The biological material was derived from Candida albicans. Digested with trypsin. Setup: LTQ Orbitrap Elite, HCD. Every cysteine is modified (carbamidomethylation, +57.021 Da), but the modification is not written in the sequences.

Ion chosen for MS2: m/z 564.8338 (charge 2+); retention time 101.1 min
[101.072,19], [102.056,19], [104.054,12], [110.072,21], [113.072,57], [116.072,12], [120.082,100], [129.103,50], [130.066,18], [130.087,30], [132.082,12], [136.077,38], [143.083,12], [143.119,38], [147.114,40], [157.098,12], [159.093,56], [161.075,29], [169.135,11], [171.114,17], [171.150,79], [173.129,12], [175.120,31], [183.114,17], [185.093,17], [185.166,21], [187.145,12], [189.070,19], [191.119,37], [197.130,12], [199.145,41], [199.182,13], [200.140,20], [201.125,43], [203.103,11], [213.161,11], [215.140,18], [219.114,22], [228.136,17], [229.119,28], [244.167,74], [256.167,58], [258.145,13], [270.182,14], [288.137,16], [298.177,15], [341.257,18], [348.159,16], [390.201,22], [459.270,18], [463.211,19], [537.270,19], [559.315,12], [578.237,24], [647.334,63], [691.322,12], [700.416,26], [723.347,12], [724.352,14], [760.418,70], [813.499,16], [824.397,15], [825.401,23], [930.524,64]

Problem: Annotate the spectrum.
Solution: 175.120 [y1]; 459.270 [y5]; 647.334 [y7]; 760.418 [y8]; 930.524 [y10]; 199.145 [b2]; 256.167 [b3]; 171.150 [a2]; 228.136 [internal GGI]; 270.182 [internal VGI]; 104.054 [imm M]

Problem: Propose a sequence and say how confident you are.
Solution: VVGILGMGGIGR, 99%
Likely co-fragmented peptide: GMITWFNEK, charge 2, m/z 563.28; its peaks: 147.114 [y1]; 189.070 [b2]; 390.201 [y3]; 537.270 [y4]; 723.347 [y5]; 824.397 [y6]